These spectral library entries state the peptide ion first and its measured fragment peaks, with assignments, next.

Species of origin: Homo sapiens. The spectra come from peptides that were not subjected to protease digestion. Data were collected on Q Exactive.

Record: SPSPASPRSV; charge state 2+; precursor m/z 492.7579
132.102 2,
141.102 1 <internal-PA-CO>,
157.097 8 <a2>,
169.097 2 <internal-PA>,
185.092 10 <b2>,
238.119 2,
254.114 1 <b3-H2O>,
254.161 1 <internal-PR>,
272.124 4 <b3>,
310.175 2,
382.219 1,
415.209 2,
436.738 1,
442.765 2,
458.272 4 <y4>,
504.283 1,
545.304 10 <y5>,
561.319 3,
580.309 1,
600.349 1,
616.343 10 <y6>,
637.345 3,
651.319 4,
695.380 2 <y7-H2O>,
706.357 1,
713.394 58 <y7>,
724.378 2,
758.415 5,
765.396 3,
772.460 5,
782.433 6,
787.461 1,
800.426 26 <y8>,
813.456 1,
816.426 1,
828.452 7,
852.432 4,
869.512 4,
887.522 5,
897.482 4 <y9>,
911.506 1,
927.538 2,
941.541 2,
947.499 5,
965.514 16,
967.544 8,
984.575 100
Probability: 99%

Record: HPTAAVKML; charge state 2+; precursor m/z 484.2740
129.102 12,
132.102 2 <y1>,
157.097 4,
166.053 8,
185.092 4,
228.171 2,
235.119 15 <b2>,
263.142 6 <y2>,
284.160 1,
341.184 4 <internal-PTAA>,
391.238 3 <y3>,
412.254 2,
418.724 3 <b8 2+>,
419.269 2,
419.760 2,
426.757 1,
427.258 4,
427.750 2,
429.271 2,
440.250 3 <internal-PTAAV>,
460.227 1 <b5-H2O>,
475.269 4 <precursor-H2O 2+>,
475.812 5,
478.241 3 <b5>,
500.214 2,
549.312 2 <a6>,
554.365 3,
557.366 3,
559.298 6 <b6-H2O>,
568.344 2 <internal-PTAAVK>,
577.310 10 <b6>,
584.322 1,
602.329 1,
630.394 1,
632.271 1,
635.425 1,
653.436 5,
681.371 3,
685.298 1,
685.460 7,
687.394 7 <b7-H2O>,
699.386 4,
703.308 3,
705.405 4 <b7>,
732.469 3,
733.432 2 <y7>,
743.485 1,
750.485 10,
760.446 2,
784.531 6,
791.520 2,
800.429 4,
809.526 4,
812.500 3,
818.431 6 <b8-H2O>,
830.480 10 <y8>,
838.513 1,
840.530 8,
855.526 20,
881.575 13,
909.553 2,
938.594 1,
951.585 9,
968.606 100
Probability: 99%

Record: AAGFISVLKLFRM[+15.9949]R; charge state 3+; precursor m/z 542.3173
129.102 5,
132.102 5,
136.075 4,
143.082 5 <b2>,
155.081 2,
162.091 2,
166.086 2,
173.128 2,
177.102 2,
187.107 16,
200.103 3 <b3>,
201.124 1,
205.097 2,
207.113 32,
231.170 3,
235.108 5,
239.140 2,
260.197 2,
276.135 2,
319.179 3,
376.724 1,
453.783 2,
458.864 2,
490.299 2 <y7 2+>,
525.221 2,
539.835 3 <y8 2+>,
568.321 5,
570.226 1,
580.735 3,
589.250 3,
681.408 10,
687.295 8,
710.437 5,
752.433 7,
809.462 3,
818.450 2,
819.421 4,
826.479 1,
835.479 29,
853.486 16,
952.547 5,
1083.622 9,
1100.455 11,
1101.688 18 <y9-CH4SO>,
1165.684 26 <y9>,
1192.491 5,
1210.519 10,
1214.770 18 <y10-CH4SO>,
1238.517 4,
1263.530 39,
1278.771 25 <y10>,
1303.540 7,
1324.558 7,
1352.563 12,
1356.555 10,
1374.570 49,
1391.587 49,
1411.594 100,
1418.863 38 <y12-CH4SO>,
1421.566 7,
1482.863 43 <y12>,
1489.902 4 <y13-CH4SO>,
1538.655 5,
1553.897 4 <y13>
Probability: 99%

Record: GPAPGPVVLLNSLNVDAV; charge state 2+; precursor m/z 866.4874
120.081 9,
127.087 8 <a2>,
141.812 6,
149.371 6,
155.082 20 <b2>,
169.133 6,
186.123 15 <internal-NV-CO>,
187.072 23 <internal-DA>,
189.123 15 <y2>,
201.436 6,
214.119 15 <internal-NV>,
226.119 35 <b3>,
228.135 7 <internal-LN>,
284.273 7,
286.140 8 <y3-H2O>,
300.191 11,
313.153 9,
315.166 13 <internal-LNS>,
329.146 18 <internal-NVD>,
342.237 7,
351.204 19 <internal-PGPV>,
450.271 22 <internal-PGPVV>,
469.241 26,
540.318 19,
550.296 19,
551.818 20,
563.357 28 <internal-PGPVVL>,
567.814 11,
568.308 100,
576.312 28 <b7>,
578.855 11,
602.357 16,
656.374 11,
675.377 65 <b8>,
714.924 12,
754.443 17,
788.469 78 <b9>,
790.473 8,
838.522 21,
875.030 12,
901.546 47 <b10>,
970.210 14,
990.599 13,
995.136 16,
1015.599 21 <b11>,
1084.609 86 <b12-H2O>,
1102.618 15 <b12>,
1103.635 25,
1198.668 15 <b13-NH3>,
1215.716 26 <b13>,
1216.690 24,
1319.750 16,
1329.766 28 <b14>
Probability: 98%

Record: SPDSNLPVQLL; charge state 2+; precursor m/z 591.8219
120.078 7,
132.102 14 <y1>,
133.086 7,
135.081 4,
165.076 3,
169.133 3 <internal-PV-CO>,
177.112 2,
197.129 7 <internal-PV>,
214.155 5 <internal-QL-CO>,
228.135 3 <internal-NL>,
242.150 3 <internal-QL>,
245.186 32 <y2>,
249.123 5,
249.160 9,
271.143 7,
277.154 2,
285.131 7,
287.108 4,
293.138 2,
300.120 4 <b3>,
313.121 11,
321.130 22,
325.187 32 <internal-NLP>,
329.116 3,
329.156 4,
331.166 6,
355.234 7 <y3-H2O>,
360.104 3,
373.244 4 <y3>,
391.706 4,
392.182 3,
414.161 3 <internal-PDSN>,
414.217 3,
438.271 9 <internal-LPVQ>,
466.154 4,
483.182 6 <b5-H2O>,
484.171 4 <b5-NH3>,
501.193 11 <b5>,
510.220 2,
527.243 8 <internal-PDSNL>,
569.256 5,
569.365 10 <y5>,
579.238 9,
586.281 18 <a6>,
596.267 16 <b6-H2O>,
597.252 19 <b6-NH3>,
614.278 100 <b6>,
693.314 3 <b7-H2O>,
694.301 8 <b7-NH3>,
711.327 49 <b7>,
725.307 6,
775.361 2,
782.402 4 <a8>,
793.376 10 <b8-NH3>,
810.397 53 <b8>,
825.372 3,
827.430 7,
903.433 5,
910.460 5 <a9>,
920.445 7 <b9-H2O>,
921.434 17 <b9-NH3>,
938.456 51 <b9>,
1034.516 3 <b10-NH3>,
1051.532 3 <b10>
Probability: 98%